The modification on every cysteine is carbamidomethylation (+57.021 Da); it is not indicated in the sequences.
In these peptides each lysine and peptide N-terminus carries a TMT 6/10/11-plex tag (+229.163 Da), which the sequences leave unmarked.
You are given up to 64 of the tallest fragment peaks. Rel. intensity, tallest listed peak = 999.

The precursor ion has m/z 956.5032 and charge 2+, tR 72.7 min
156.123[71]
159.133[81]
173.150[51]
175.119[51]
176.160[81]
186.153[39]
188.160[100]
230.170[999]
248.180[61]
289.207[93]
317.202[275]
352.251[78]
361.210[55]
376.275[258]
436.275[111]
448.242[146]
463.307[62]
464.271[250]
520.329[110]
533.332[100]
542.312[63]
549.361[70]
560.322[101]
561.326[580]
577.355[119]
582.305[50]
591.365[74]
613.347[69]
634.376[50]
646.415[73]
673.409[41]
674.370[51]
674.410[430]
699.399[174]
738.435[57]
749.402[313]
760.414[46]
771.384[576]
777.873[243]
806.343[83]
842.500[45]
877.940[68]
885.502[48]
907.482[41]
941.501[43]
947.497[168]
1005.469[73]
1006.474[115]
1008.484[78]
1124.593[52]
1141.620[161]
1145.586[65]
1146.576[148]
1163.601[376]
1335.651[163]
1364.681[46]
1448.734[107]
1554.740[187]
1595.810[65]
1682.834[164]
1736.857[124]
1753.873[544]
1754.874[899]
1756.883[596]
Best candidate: SFLGDQQFFAGSK plus a sodium ion in place of a proton (+21.982 Da), site not determined
Confidence: high
Interpreted peaks: 230.17 is cleaved tag | 289.21 is a1 | 317.20 is b1 | 376.28 is y1 | 436.28 is a2 | 463.31 is y2 | 464.27 is b2 | 520.33 is y3 | 549.36 is a3 | 577.36 is b3 | 591.37 is y4 | 634.38 is b4 | 738.44 is y5 | 771.38 is b5 | 885.50 is y6 | 947.50 is p-H2O++ | 1124.59 is y8-NH3 | 1141.62 is y8 | 1335.65 is y10 | 1448.73 is y11 | 1595.81 is y12

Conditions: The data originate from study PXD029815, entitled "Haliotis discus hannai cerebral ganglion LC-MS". Source species: Haliotis discus hannai. Sample conditions: run type: fraction series; material: cerebral ganglion; time of day: 00:00 (group D) and 12:00 (group L) mixed in TMT set. Enzyme: trypsin. Instrument: LTQ FT (fragmentation by HCD).